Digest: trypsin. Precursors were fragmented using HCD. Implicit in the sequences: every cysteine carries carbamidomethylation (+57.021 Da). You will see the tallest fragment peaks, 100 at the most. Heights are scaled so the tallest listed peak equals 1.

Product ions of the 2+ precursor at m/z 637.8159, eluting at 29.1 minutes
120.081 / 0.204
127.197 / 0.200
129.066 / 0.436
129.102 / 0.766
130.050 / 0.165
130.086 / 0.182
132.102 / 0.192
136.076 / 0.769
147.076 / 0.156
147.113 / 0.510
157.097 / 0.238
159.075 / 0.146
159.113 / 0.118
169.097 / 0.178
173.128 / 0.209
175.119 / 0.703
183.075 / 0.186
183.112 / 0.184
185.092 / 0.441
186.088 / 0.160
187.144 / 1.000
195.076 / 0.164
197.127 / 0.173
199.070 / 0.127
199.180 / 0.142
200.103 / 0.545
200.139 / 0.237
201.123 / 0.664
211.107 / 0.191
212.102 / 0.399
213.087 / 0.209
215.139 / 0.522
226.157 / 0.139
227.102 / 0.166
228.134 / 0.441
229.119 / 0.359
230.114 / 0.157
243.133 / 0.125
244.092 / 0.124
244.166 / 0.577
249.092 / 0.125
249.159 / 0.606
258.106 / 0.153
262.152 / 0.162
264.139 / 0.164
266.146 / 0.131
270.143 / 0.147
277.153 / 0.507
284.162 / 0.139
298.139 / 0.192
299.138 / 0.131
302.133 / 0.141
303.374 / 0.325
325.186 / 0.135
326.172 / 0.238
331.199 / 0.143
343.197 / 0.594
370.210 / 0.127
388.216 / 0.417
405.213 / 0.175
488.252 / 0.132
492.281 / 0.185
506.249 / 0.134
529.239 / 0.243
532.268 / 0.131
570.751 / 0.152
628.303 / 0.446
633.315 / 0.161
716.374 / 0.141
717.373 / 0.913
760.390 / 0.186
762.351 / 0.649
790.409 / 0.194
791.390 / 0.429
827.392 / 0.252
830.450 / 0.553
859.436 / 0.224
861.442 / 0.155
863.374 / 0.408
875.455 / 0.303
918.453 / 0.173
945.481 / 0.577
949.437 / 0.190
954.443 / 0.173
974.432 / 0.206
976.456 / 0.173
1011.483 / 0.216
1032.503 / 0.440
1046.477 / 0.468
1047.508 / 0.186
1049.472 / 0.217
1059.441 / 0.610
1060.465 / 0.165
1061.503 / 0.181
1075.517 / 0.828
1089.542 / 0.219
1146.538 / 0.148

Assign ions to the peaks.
{"b2": 129.066, "y1-H2O": 129.102, "y1-NH3": 130.086, "y1": 147.113, "b3": 186.088, "y2-H2O": 226.157, "y2": 244.166, "y3": 331.199, "y4-H2O": 370.210, "y4": 388.216, "y7": 717.373, "y8": 830.450, "y9": 945.481, "y10": 1032.503, "y11": 1089.542}

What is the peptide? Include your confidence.
AGGGSDIDTLGSPK [high, 99%]

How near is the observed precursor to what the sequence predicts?
The calculated m/z equals 637.8148; accordingly, the error equals +1.8 ppm.

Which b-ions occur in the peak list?
b2 and b3.

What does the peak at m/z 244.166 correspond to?
The signal at m/z 244.166 is annotated y2: the last 2 residues (PK), charge 1+.

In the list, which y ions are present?
y1, y2, y3, y4, y7, y8, y9, y10 and y11.